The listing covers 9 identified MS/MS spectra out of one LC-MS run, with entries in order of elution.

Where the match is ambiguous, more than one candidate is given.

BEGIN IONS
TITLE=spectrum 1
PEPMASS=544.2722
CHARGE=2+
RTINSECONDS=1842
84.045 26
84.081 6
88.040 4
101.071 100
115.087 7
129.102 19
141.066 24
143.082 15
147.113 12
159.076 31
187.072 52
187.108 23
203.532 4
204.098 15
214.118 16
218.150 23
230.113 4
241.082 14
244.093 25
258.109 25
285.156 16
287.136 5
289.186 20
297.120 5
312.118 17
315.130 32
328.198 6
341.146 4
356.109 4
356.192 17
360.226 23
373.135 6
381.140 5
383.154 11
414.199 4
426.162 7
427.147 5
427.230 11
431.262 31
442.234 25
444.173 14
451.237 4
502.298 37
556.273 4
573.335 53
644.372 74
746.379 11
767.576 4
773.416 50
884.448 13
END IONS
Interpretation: ADQEAAAAAAAK (confidence 0.99)
Molecular formula: C44H74N14O18 | Cleavages seen: 10 of 11
Labelled peaks:
101.071: Q immonium
644.372: y8
573.335: y7
187.072: b2
773.416: y9
502.298: y6
315.130: b3
431.262: y5
159.076: a2
84.045: E-H2O immonium
244.093: int DQ
442.234: y10-H2O++
258.109: int QE
360.226: y4
218.150: y2
289.186: y3
129.102: y1-H2O
214.118: int AAA
285.156: int AAAA
143.082: int AA
444.173: b4
884.448: y10-NH3
147.113: y1
426.162: b4-H2O
115.087: int AA-CO
84.081: K-NH3 immonium
373.135: int DQE
427.147: b4-NH3
287.136: a3
297.120: b3-H2O
230.113: int QE-CO
451.237: y10++
88.040: D immonium

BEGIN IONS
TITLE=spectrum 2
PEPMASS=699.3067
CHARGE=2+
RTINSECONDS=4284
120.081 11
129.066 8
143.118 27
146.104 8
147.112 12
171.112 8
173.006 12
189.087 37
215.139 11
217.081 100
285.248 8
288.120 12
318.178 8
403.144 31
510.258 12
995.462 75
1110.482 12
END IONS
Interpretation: TDADPSSVDSFEK (confidence 0.90)
Molecular formula: C58H88N14O26 | Cleavages seen: 5 of 12
Labelled peaks:
217.081: b2
995.462: y9
189.087: a2
403.144: b4
288.120: b3
1110.482: y10
510.258: y4
147.112: y1
120.081: F immonium

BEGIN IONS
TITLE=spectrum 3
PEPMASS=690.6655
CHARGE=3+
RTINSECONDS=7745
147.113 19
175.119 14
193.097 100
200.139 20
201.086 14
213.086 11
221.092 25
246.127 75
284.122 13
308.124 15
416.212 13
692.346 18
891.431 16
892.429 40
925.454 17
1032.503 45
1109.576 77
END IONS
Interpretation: GYSIAKPDAEFSNPVESMK (confidence 0.90)
Molecular formula: C91H140N22O31S | Cleavages seen: 5 of 18
Labelled peaks:
193.097: a2
1032.503: b10
221.092: b2
200.139: int AK
147.113: y1
925.454: y17++
891.431: y8
308.124: b3
201.086: int AE
284.122: int PDA
213.086: int PD

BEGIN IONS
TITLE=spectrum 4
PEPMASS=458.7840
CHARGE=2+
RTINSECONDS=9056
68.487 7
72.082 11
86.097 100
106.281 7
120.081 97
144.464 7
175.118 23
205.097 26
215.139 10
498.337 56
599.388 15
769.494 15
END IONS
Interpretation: FGLTPLLR (confidence 0.99)
Molecular formula: C44H73N11O10 | Cleavages seen: 5 of 7
Labelled peaks:
86.097: L/I immonium
120.081: F immonium
498.337: y4
205.097: b2
175.118: y1
599.388: y5
769.494: y7
215.139: int LT

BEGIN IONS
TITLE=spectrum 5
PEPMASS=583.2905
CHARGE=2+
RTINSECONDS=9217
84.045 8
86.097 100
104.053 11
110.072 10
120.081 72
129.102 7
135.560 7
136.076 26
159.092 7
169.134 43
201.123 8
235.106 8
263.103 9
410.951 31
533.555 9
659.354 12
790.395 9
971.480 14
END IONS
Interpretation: FDLMFEHVK (confidence 0.90)
Molecular formula: C55H80N12O14S | Cleavages seen: 3 of 8
Labelled peaks:
86.097: L/I immonium
120.081: F immonium
659.354: y5
104.053: M immonium
110.072: H immonium
263.103: b2
790.395: y6
235.106: a2
84.045: E-H2O immonium
129.102: y1-H2O

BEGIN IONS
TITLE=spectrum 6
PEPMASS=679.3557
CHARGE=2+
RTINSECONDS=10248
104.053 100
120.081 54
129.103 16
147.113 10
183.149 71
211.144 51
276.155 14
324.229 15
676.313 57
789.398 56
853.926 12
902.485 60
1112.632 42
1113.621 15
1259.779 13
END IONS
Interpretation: GGMPLLLGDLDEK (confidence 0.99)
Molecular formula: C59H100N14O20S | Cleavages seen: 6 of 12
Labelled peaks:
104.053: M immonium
183.149: int PL-CO
902.485: y8
676.313: y6
789.398: y7
211.144: int PL
1112.632: y10
129.103: y1-H2O
324.229: int PLL
276.155: y2
147.113: y1

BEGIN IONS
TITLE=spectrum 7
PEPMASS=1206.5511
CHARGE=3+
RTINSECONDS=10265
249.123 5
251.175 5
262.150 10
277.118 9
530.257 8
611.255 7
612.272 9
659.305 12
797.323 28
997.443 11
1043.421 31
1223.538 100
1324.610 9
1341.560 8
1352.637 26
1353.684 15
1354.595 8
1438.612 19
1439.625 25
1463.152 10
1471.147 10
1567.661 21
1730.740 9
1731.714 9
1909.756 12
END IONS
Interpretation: EFAETVPGSHVTFVSNNAYENTPESLGEC[Carbamidomethyl]FER (confidence 0.90)
Molecular formula: C157H229N41O56S | Cleavages seen: 11 of 31
Labelled peaks:
1223.538: y10
797.323: y6
1439.625: y12 13C
1567.661: y13
1438.612: y12
659.305: b6-H2O
997.443: y8
1471.147: y26++
612.272: y10++
1324.610: y11
277.118: b2
1730.740: y14
1354.595: b25++
611.255: y4
249.123: a2

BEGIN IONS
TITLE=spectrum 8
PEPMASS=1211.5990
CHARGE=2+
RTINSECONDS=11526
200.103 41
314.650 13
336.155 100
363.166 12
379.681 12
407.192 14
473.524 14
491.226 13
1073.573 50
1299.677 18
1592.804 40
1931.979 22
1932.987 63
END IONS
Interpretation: AQYQPEIGGEYLPLTWSNSLR (confidence 0.90)
Molecular formula: C110H164N28O34 | Cleavages seen: 5 of 20
Labelled peaks:
1073.573: y9
200.103: b2
1592.804: y14
1931.979: y17
491.226: b4
363.166: b3

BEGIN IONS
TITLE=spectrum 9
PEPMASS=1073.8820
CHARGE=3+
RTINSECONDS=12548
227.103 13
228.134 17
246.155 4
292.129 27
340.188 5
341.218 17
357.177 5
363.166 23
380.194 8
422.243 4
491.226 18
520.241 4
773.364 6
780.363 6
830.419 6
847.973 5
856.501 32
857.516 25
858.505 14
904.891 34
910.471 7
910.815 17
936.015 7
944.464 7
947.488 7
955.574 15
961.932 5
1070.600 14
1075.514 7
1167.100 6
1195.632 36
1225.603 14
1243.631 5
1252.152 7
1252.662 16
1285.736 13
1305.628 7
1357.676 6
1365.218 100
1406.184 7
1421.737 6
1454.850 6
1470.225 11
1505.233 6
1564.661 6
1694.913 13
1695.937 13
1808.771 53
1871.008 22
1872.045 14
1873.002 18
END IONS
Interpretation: AQYQPEIGGEYLPLTWSNSLRDEALGLAK (confidence 0.90)
Molecular formula: C145H223N37O46 | Cleavages seen: 7 of 28
Labelled peaks:
1365.218: y25++
1195.632: y22++
363.166: b3
1871.008: y17
491.226: b4
228.134: int IGG
1252.662: y23++ 13C
936.015: y17++
1252.152: y23++
944.464: b9
830.419: b7
1167.100: y21++
1243.631: y23-NH3++
340.188: int PEI
357.177: int EIGG

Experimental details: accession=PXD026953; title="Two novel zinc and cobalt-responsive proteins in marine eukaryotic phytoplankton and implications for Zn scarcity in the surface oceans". The study asks how marine diatoms respond at the proteome level to scarce zinc and cobalt, and identifies two Zn/Co responsive proteins (ZCRP-A and ZCRP-B). In this dataset, Thalassiosira pseudonana cultures grown with added zinc (no cobalt) or with a range of added cobalt (no zinc) were analysed by label-free global proteomics. Protease used: trypsin. The mass spectrometer was Q Exactive.